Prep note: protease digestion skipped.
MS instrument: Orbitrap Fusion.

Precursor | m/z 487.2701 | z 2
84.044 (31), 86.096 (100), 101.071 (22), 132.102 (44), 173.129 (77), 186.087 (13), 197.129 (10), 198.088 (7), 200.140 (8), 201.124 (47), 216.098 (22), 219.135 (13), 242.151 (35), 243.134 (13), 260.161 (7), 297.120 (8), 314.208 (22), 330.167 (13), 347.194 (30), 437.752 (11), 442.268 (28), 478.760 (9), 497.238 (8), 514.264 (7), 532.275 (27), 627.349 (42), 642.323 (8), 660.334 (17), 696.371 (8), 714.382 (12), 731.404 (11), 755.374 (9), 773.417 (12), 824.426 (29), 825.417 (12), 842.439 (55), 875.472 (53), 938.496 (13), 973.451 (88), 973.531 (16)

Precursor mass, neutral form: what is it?
Subtract 1.00728 from the m/z and multiply the result by 2: 972.526 Da.

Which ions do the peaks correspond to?
132.102 -> y1 | 260.161 -> y2 | 347.194 -> y3 | 532.275 -> y5 | 660.334 -> y6 | 773.417 -> y7 | 201.124 -> b2 | 314.208 -> b3 | 442.268 -> b4 | 627.349 -> b6 | 714.382 -> b7 | 842.439 -> b8 | 242.151 -> y2-H2O | 243.134 -> y2-NH3 | 330.167 -> y3-NH3 | 514.264 -> y5-H2O | 642.323 -> y6-H2O | 696.371 -> b7-H2O | 824.426 -> b8-H2O | 825.417 -> b8-NH3 | 173.129 -> a2 | 478.760 -> prec-NH3^2+ | 973.531 -> prec | 186.087 -> internal QG | 198.088 -> internal QS-H2O | 216.098 -> internal QS | 84.044 -> imm. Q-NH3 | 86.096 -> imm. L/I | 101.071 -> imm. Q

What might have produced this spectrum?
SLLQGQSQI [99%]

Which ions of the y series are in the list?
y1, y2, y3, y5, y6 and y7.